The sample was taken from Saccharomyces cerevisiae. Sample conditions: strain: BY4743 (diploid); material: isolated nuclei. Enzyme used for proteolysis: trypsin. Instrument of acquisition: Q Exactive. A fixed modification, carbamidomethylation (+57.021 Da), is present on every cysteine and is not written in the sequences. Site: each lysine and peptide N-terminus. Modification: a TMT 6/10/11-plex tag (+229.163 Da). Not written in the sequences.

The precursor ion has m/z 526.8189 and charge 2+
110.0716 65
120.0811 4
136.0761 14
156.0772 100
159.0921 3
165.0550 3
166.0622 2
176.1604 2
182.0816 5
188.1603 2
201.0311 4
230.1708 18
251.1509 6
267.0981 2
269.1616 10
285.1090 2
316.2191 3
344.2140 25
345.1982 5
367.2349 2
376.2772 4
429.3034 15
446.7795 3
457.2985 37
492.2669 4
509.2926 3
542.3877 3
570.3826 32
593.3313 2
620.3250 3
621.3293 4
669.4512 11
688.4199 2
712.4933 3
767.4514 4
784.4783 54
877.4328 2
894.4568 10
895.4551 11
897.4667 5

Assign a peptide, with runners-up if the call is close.
NILVDLH
Match confidence: confident, 99%

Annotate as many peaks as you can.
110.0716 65 immonium H
120.0811 4 n/a
136.0761 14 n/a
156.0772 100 y1
159.0921 3 n/a
165.0550 3 n/a
166.0622 2 n/a
176.1604 2 n/a
182.0816 5 n/a
188.1603 2 n/a
201.0311 4 n/a
230.1708 18 whole tag
251.1509 6 y2-H2O
267.0981 2 n/a
269.1616 10 y2
285.1090 2 n/a
316.2191 3 a1
344.2140 25 b1
345.1982 5 n/a
367.2349 2 n/a
376.2772 4 n/a
429.3034 15 a2
446.7795 3 n/a
457.2985 37 b2
492.2669 4 n/a
509.2926 3 n/a
542.3877 3 a3
570.3826 32 b3
593.3313 2 n/a
620.3250 3 n/a
621.3293 4 n/a
669.4512 11 b4
688.4199 2 n/a
712.4933 3 n/a
767.4514 4 b5-NH3
784.4783 54 b5
877.4328 2 n/a
894.4568 10 n/a
895.4551 11 n/a
897.4667 5 n/a

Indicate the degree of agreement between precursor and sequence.
The computed m/z is 526.8187; the error is therefore +0.3 ppm.

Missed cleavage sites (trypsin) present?
No missed sites.

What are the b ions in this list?
b1, b2, b3, b4 and b5.